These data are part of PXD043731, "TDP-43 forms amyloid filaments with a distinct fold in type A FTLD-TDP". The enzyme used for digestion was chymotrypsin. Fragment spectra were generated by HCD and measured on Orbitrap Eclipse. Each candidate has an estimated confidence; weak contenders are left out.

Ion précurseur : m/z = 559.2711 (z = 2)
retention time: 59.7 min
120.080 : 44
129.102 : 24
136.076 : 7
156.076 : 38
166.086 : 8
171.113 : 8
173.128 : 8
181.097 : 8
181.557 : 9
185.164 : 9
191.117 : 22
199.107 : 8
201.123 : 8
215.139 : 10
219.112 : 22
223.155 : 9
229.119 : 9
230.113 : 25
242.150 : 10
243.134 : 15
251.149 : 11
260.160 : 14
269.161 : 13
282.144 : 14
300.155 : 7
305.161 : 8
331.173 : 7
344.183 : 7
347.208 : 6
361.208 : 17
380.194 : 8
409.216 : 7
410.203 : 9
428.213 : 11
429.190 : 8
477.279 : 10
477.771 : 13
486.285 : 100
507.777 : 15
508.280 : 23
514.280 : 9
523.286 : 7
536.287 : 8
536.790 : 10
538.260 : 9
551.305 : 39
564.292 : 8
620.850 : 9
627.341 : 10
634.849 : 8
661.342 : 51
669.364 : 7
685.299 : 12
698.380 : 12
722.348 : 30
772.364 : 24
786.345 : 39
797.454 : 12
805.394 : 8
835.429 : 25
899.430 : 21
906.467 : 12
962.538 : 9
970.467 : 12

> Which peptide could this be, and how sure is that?
FAITM(ox)ERSF
Confidence: near certain

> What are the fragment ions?
mz,ion
120.080,imm. F
166.086,y1
191.117,a2
219.112,b2
409.216,y3
538.260,y4
685.299,y5
722.348,y6-CH4SO
786.345,y6
835.429,y7-CH4SO
899.430,y7
906.467,y8-CH4SO
970.467,y8

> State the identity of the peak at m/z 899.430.
The ion y7 accounts for m/z 899.430: the last 7 residues (ITMERSF), charge 1+.